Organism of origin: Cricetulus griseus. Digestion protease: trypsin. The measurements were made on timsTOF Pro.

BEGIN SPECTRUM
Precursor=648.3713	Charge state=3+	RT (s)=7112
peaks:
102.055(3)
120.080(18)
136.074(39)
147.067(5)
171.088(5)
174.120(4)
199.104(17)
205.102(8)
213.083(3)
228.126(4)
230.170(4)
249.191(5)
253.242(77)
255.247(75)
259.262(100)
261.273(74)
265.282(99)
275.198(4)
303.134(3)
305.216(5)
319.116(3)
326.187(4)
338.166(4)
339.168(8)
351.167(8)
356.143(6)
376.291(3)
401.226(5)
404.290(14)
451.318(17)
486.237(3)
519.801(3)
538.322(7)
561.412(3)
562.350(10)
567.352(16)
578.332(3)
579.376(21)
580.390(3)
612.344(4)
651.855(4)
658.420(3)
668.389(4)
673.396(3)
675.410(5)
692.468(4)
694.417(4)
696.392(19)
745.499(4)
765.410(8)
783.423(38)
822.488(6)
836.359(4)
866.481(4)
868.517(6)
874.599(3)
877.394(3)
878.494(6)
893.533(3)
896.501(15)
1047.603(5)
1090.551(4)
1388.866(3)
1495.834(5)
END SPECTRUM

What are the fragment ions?
E immonium = 102.055, Y immonium = 136.074, cleaved tag = 305.216, a(1) = 376.291, b(1) = 404.290, y(1) = 451.318, y(2)-NH3 = 562.350, b(2) = 567.352, y(2) = 579.376, a(3) = 668.389, y(3) = 692.468, b(3) = 696.392, b(4)-H2O = 765.410, b(4) = 783.423, a(5) = 868.517, b(5)-H2O = 878.494, b(5) = 896.501, y(6) = 1047.603

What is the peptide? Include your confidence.
[+304.2071]-VYESLPEELQK[+304.2071], probability 99%

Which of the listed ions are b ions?
b1, b2, b3, b4 and b5.

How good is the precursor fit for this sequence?
A theoretical m/z of 648.3709 puts the error at +0.6 ppm.

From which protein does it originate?
Hsp90 co-chaperone Cdc37 (Cdc37, A0A9J7GWX8), residues 347 to 357; the same sequence is also encoded elsewhere (other genes: 1).